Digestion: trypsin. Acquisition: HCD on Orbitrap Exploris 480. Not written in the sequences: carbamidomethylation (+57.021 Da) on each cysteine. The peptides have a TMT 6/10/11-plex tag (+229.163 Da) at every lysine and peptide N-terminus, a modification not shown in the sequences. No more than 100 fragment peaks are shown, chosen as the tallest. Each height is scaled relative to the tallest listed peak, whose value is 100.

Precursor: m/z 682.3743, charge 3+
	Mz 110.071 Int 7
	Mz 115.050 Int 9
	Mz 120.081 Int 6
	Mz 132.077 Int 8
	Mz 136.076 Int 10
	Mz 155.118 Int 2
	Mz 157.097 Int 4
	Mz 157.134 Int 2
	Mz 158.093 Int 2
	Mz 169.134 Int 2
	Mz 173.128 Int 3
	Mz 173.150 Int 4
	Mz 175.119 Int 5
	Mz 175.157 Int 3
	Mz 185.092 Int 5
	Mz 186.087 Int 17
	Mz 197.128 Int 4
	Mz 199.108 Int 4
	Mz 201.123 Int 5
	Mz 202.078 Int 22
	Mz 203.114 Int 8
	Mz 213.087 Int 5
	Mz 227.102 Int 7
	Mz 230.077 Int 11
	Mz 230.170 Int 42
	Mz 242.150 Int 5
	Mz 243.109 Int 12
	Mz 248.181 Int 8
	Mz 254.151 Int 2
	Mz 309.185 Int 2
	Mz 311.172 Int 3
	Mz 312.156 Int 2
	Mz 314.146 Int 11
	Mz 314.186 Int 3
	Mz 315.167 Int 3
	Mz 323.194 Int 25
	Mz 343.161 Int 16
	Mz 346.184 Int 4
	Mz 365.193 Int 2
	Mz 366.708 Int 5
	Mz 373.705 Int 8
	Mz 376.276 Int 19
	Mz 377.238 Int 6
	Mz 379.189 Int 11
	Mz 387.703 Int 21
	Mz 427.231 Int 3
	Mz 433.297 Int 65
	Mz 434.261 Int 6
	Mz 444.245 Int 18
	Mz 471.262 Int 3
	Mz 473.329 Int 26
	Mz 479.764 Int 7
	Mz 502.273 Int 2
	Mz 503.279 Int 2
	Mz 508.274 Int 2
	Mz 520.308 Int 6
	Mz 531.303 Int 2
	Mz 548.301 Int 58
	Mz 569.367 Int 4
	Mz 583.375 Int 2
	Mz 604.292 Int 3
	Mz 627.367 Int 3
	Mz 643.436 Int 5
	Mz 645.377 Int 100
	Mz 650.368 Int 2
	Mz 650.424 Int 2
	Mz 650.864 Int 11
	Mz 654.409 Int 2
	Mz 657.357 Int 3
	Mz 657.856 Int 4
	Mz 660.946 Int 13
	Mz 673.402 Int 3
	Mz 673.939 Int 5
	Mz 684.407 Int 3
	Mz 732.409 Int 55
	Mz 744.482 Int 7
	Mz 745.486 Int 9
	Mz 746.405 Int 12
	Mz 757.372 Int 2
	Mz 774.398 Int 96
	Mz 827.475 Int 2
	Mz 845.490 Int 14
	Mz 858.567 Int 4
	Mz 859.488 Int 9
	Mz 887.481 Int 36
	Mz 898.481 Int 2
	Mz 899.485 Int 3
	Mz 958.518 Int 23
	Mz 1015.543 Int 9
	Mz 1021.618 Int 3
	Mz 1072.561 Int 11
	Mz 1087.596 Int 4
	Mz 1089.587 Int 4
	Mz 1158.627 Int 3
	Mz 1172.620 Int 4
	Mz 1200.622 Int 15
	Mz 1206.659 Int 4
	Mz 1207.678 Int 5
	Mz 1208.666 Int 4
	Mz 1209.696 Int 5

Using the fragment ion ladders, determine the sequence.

From precursor m/z 682.3743 and charge 3+, the neutral mass comes to 2044.101 Da.

y-ion series, C-terminus onward, starting at 19.018 (water plus a proton):
y1 376.276: +357.258 = K(+229.16)
y2 433.297: +57.021 = G
y4 645.377: +212.080 = possibly D + P
y5 732.409: +87.032 = S
y6 845.490: +113.081 = L/I
y? 1087.596: +242.106 = possibly N + Q
y? 1158.627: +71.031 = A
From the last y ion to the intact peptide (MH+): 886.48 = residues not identified by this step

b ladder as read from the N-terminus, with a proton (1.007) as the base:
b1 377.238: +376.231 = F with the terminal +229.16
b2 434.261: +57.023 = G
b3 548.301: +114.040 = N
b5 774.398: +226.097 = possibly E + P
b6 887.481: +113.083 = L/I
b7 958.518: +71.037 = A
b8 1015.543: +57.025 = G
b9 1072.561: +57.018 = G
b10 1200.622: +128.061 = Q

Putting the steps together: FGN<gap 226.097>LAGGQLS<gap 212.080>GK. This is not a full sequence. Each L may be isoleucine.

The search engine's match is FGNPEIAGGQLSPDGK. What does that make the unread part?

Gap 226.097 -> PE (226.095)
Gap 212.080 -> PD (212.080)
The whole peptide comes to 2044.099 Da, against 2044.101 measured.

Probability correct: 0.99
Peaks accounted for:
* 645.38 = y4
* 774.40 = b5
* 433.30 = y2
* 548.30 = b3
* 732.41 = y5
* 230.17 = tag ion
* 887.48 = b6
* 323.19 = y4^2+
* 958.52 = b7
* 376.28 = y1
* 186.09 = int GQ
* 1200.62 = b10
* 845.49 = y6
* 243.11 = int GGQ
* 746.41 = a5
* 314.15 = int AGGQ
* 1072.56 = b9
* 859.49 = a6
* 1015.54 = b8
* 115.05 = int GG
* 227.10 = int PE
* 120.08 = immonium F
* 377.24 = b1
* 434.26 = b2
* 520.31 = a3
* 185.09 = int SP
* 366.71 = y5^2+
* 242.15 = int QL
* 213.09 = int PD
* 201.12 = int LS
* 157.10 = int SP-28
* 1172.62 = a10
* 1087.60 = y9
* 199.11 = int PE-28
* 1158.63 = y10
* 173.13 = int LS-28
* 314.19 = y4-18^2+
* 627.37 = y4-18
* 531.30 = y3-17
* 158.09 = int GQ-28
* 757.37 = b5-17
* 827.48 = y6-18